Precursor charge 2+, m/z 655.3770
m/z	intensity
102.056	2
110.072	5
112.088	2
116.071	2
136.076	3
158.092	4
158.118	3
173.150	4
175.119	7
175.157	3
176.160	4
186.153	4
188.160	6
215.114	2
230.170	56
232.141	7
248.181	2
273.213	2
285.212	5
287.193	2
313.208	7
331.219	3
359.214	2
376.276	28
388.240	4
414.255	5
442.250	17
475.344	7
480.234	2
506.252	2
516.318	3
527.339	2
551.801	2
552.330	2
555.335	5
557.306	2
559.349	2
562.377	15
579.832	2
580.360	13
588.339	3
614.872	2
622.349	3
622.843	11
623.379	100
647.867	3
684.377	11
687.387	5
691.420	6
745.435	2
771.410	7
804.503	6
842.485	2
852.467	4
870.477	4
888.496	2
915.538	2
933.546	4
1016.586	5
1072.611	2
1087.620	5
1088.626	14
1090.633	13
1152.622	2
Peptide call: (tmt)-M(ox)ELESVK(tmt) - probable, 90%
Mods: a TMT 6/10/11-plex tag on the N-terminus, oxidation on M1 and a TMT 6/10/11-plex tag on K7; Mass error: +2.3 ppm; Matched intensity: 58%; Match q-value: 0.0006; Precursor neutral mass: 1308.739 Da
Fragment ions:
* 376.276 = y1 +K(tmt)
* 475.344 = y2 +V
* 562.377 = y3 +S
* 691.420 = y4 +E
* 804.503 = y5 +L
* 933.546 = y6 +E
* 506.252 = b2 +(tmt)-M(ox)E
* 915.538 = y6-H2O
* 442.250 = b2-CH4SO
* 555.335 = b3-CH4SO
* 684.377 = b4-CH4SO
* 771.410 = b5-CH4SO
* 870.477 = b6-CH4SO
* 623.379 = prec-CH4SO^2
* 102.056 = immonium E
* 230.170 = cleaved tag

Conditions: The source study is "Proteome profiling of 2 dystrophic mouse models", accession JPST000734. The biological source of the sample is Mus musculus. Recorded for this sample: strain: C57BL/6 background; material: tibialis anterior muscle; health: mixed: healthy and Duchenne muscular dystrophy models; time: 80 weeks of age; multiplexed genotypes: wild type, mdx, mdx52 (3 mice each); fraction: IEF fraction 49. Protease used: trypsin. Measured on Q Exactive (HCD).